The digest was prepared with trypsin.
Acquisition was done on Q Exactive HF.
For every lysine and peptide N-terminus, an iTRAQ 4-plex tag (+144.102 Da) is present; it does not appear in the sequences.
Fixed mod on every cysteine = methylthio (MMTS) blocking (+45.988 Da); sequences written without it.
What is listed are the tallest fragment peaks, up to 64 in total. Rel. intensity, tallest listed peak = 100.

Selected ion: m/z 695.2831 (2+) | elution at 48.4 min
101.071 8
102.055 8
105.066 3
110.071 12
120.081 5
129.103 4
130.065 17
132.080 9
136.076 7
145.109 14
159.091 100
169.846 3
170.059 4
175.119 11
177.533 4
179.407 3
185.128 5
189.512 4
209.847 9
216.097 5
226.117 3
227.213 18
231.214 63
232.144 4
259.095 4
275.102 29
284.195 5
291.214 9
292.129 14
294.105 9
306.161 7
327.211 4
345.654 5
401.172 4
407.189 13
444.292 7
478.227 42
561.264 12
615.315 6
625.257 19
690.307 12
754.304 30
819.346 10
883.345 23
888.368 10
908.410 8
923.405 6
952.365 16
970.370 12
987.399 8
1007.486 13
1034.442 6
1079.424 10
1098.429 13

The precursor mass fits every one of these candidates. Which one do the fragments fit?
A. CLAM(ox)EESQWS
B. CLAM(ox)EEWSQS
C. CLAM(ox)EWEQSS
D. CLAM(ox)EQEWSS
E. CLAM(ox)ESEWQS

Option: A; peptide: CLAM(ox)EESQWS. How many b and y ions does each candidate match? 9 for A, 6 for B, 5 for C, 5 for D and 6 for E.

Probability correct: 99%
Labelled peaks:
101.071: immonium Q
102.055: immonium E
145.109: intact tag
159.091: immonium W
185.128: LA internal
216.097: SQ internal
292.129: y2+
294.105: b1+
407.189: b2+
478.227: b3+
561.264: b4-CH4SO+
625.257: b4+
690.307: b5-CH4SO+
754.304: b5+
819.346: b6-CH4SO+
883.345: b6+
952.365: b7-H2O+
970.370: b7+
1034.442: b8-CH4SO+
1079.424: y9-NH3+
1098.429: b8+